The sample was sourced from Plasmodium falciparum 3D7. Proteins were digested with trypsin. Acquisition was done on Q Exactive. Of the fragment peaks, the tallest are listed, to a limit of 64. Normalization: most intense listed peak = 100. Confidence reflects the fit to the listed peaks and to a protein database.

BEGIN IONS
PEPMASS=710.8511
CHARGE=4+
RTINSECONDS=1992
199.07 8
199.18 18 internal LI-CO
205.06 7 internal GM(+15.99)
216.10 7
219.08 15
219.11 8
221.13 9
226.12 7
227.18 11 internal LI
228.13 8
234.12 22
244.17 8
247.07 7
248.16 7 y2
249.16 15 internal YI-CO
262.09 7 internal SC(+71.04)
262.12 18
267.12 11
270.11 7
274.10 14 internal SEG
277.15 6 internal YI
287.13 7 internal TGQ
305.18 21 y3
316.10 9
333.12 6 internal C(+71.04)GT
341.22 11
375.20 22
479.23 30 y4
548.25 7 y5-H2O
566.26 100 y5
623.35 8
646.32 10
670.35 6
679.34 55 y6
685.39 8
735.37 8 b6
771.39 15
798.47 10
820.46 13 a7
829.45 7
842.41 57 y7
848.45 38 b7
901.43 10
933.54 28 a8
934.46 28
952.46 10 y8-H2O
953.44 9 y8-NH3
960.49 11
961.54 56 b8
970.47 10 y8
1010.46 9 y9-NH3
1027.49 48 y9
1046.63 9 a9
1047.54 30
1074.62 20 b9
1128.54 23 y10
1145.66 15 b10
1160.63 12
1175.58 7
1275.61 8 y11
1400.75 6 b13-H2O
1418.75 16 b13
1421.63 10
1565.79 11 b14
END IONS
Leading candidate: YGKKEELIIASEGM(+15.99)FTGQYISC(+71.04)GTK [high]
Modified residues: oxidation on M14 and propionamide on C22
Molecular formula: C125H198N30O41S2
Precursor mass error: -0.7 ppm
Explained intensity: 67%
Cleavages seen: 16 of 24
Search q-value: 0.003
Taxon: Plasmodium falciparum
Residues the ladder does not order: Y1-E6, S11-G13, T24-K25